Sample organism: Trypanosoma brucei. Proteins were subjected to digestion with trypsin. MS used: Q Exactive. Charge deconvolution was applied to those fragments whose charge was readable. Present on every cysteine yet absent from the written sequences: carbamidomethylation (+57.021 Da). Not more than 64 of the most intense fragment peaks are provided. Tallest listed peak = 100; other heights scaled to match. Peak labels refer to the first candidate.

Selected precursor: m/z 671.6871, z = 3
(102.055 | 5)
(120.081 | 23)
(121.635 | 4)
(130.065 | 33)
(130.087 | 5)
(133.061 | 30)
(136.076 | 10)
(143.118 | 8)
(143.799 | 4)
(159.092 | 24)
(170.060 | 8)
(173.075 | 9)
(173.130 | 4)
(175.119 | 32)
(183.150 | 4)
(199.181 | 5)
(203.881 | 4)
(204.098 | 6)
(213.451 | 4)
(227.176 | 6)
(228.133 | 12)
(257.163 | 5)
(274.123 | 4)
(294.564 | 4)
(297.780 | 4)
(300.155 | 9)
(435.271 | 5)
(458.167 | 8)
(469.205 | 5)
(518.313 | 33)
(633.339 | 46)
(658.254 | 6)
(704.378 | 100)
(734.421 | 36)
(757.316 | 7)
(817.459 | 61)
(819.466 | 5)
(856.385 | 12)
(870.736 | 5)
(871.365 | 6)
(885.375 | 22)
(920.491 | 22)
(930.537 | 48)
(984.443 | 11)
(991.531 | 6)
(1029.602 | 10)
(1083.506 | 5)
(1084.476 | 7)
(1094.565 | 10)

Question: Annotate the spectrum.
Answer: 175.119 y1 | 518.313 y4 | 633.339 y5 | 704.378 y6 | 817.459 y7 | 930.537 y8 | 1029.602 y9 | 228.133 b2 | 885.375 b8 | 984.443 b9 | 1083.506 b10 | 257.163 y2-NH3 | 199.181 int IL-CO | 227.176 int IL | 300.155 int EAV | 458.167 int PACE | 102.055 imm E

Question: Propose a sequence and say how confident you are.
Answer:
- INPACEEAVVILADLMVR, probability 99%

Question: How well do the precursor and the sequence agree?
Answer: Theoretical m/z 671.6884; mass error -2.0 ppm.

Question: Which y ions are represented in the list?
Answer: y1, y4, y5, y6, y7, y8 and y9.

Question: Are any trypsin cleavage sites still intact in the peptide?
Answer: No missed cleavages.